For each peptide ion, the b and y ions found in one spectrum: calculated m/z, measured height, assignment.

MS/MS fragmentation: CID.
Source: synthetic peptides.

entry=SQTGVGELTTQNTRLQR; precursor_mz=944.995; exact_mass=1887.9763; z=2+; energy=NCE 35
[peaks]
303.178	68 [y2]
317.146	42 [b3]
374.167	385 [b4]
416.262	276 [y3]
473.235	68 [b5]
508.783	33 [y8^2+]
530.257	70 [b6]
559.307	36 [y9^2+]
572.363	54 [y4]
615.849	1000 [y10^2+]
659.299	75 [b7]
673.410	146 [y5]
680.371	116 [y11^2+]
708.881	224 [y12^2+]
737.368	70 [b14^2+]
758.416	123 [y13^2+]
772.384	130 [b8]
786.926	452 [y14^2+]
787.453	452 [y6]
793.910	27 [b15^2+]
837.450	624 [y15^2+]
857.940	42 [b16^2+]
873.431	97 [b9]
901.479	161 [y16^2+]
915.512	136 [y7]
974.479	42 [b10]
1016.560	107 [y8]
1102.537	65 [b11]
1117.607	121 [y9]
1216.580	38 [b12]
1230.691	143 [y10]
1317.628	34 [b13]
1359.734	58 [y11]
1416.755	103 [y12]
1473.729	208 [b14]
1515.824	6 [y13]
1572.845	23 [y14]
1586.813	153 [b15]
1673.893	12 [y15]
1714.872	805 [b16]
//

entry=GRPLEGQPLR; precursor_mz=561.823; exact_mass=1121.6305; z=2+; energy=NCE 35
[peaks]
175.119	81 [y1]
214.130	188 [b2]
277.158	10 [b5^2+]
285.672	1 [y5^2+]
288.203	5 [y2]
305.669	2 [b6^2+]
311.183	3 [b3]
350.193	7 [y6^2+]
369.698	35 [b7^2+]
385.256	95 [y3]
406.735	2 [y7^2+]
418.225	43 [b8^2+]
424.267	30 [b4]
455.261	236 [y8^2+]
474.767	19 [b9^2+]
513.314	19 [y4]
533.312	36 [y9^2+]
553.309	394 [b5]
570.336	370 [y5]
610.331	27 [b6]
699.378	182 [y6]
738.389	302 [b7]
812.462	53 [y7]
835.442	7 [b8]
909.515	1000 [y8]
948.526	201 [b9]
//

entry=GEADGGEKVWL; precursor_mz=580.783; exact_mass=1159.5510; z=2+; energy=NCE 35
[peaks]
187.071	71 [b2]
258.108	35 [b3]
318.181	465 [y2]
366.208	7 [y6^2+]
373.135	62 [b4]
417.250	39 [y3]
422.196	32 [b9^2+]
430.157	33 [b5]
452.232	9 [y8^2+]
487.178	32 [b6]
487.751	64 [y9^2+]
515.235	992 [b10^2+]
545.345	101 [y4]
552.272	110 [y10^2+]
616.221	60 [b7]
674.387	36 [y5]
731.409	67 [y6]
744.316	96 [b8]
788.430	110 [y7]
843.384	1000 [b9]
903.457	78 [y8]
974.494	70 [y9]
1029.464	270 [b10]
1103.537	1 [y10]
//

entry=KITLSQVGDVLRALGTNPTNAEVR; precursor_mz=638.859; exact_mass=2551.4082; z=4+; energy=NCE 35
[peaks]
202.119	2 [y3^2+]
242.186	46 [b2]
272.179	15 [b5^2+]
274.187	193 [y2]
294.659	22 [y5^2+]
336.208	17 [b6^2+]
343.234	21 [b3]
345.182	17 [y6^2+]
385.742	58 [b7^2+]
393.709	398 [y7^2+]
403.230	89 [y3]
414.253	29 [b8^2+]
437.598	24 [b12^3+]
450.730	96 [y8^2+]
456.318	66 [b4]
461.277	13 [b13^3+]
474.267	179 [y4]
501.254	40 [y9^2+]
504.614	201 [y14^3+]
517.979	88 [b15^3+]
521.301	141 [b10^2+]
529.765	157 [y10^2+]
537.637	61 [y15^3+]
543.350	75 [b5]
551.661	95 [b16^3+]
575.980	44 [y16^3+]
577.843	82 [b11^2+]
586.307	60 [y11^2+]
588.310	535 [y5]
589.676	274 [b17^3+]
622.027	105 [b18^3+]
655.893	496 [b12^2+]
671.409	127 [b6]
689.358	151 [y6]
691.412	155 [b13^2+]
693.723	203 [b20^3+]
699.706	171 [y20^3+]
717.402	286 [b21^3+]
737.401	45 [y21^3+]
747.954	1000 [b14^2+]
756.418	122 [y14^2+]
760.417	98 [b22^3+]
770.477	157 [b7]
771.084	80 [y22^3+]
776.464	247 [b15^2+]
786.410	309 [y7]
793.439	121 [b23^3+]
808.778	129 [y23^3+]
826.988	262 [b16^2+]
827.499	208 [b8]
863.466	79 [y16^2+]
884.010	838 [b17^2+]
891.977	94 [y17^2+]
900.453	325 [y8]
932.536	44 [b18^2+]
941.511	8 [y18^2+]
942.525	91 [b9]
983.060	173 [b19^2+]
1001.501	10 [y9]
1005.540	9 [y19^2+]
1040.081	61 [b20^2+]
1041.594	54 [b10]
1058.522	18 [y10]
1075.600	3 [b21^2+]
1105.598	4 [y21^2+]
1140.121	6 [b22^2+]
1154.678	2 [b11]
1171.607	1 [y11]
1189.656	1 [b23^2+]
1242.644	1 [y12]
1310.779	1 [b12]
1381.816	2 [b13]
//

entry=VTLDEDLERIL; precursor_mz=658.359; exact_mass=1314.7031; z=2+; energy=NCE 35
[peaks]
201.123	14 [b2]
245.186	60 [y2]
314.207	1 [b3]
379.724	2 [y6^2+]
401.287	122 [y3]
429.234	38 [b4]
444.245	2 [y7^2+]
530.330	112 [y4]
536.269	1000 [b9^2+]
558.277	143 [b5]
558.301	143 [y9^2+]
592.812	563 [b10^2+]
608.825	34 [y10^2+]
643.414	49 [y5]
673.304	23 [b6]
758.441	98 [y6]
786.388	28 [b7]
887.483	62 [y7]
915.431	58 [b8]
1002.510	112 [y8]
1071.532	336 [b9]
1115.594	109 [y9]
1184.616	46 [b10]
1216.642	7 [y10]
//

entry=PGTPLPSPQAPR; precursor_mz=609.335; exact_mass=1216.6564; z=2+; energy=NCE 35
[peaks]
175.119	1 [y1]
256.129	145 [b3]
272.172	32 [y2]
328.180	1 [y6^2+]
343.209	19 [y3]
353.182	10 [b4]
376.706	136 [y7^2+]
433.248	16 [y8^2+]
466.266	227 [b5]
471.267	4 [y4]
481.775	178 [y9^2+]
532.298	150 [y10^2+]
560.809	10 [y11^2+]
563.319	19 [b6]
568.320	92 [y5]
650.351	22 [b7]
655.352	26 [y6]
747.404	3 [b8]
752.405	1000 [y7]
865.489	60 [y8]
875.462	9 [b9]
946.499	23 [b10]
962.542	438 [y9]
1043.552	3 [b11]
1063.589	8 [y10]
1120.611	13 [y11]
//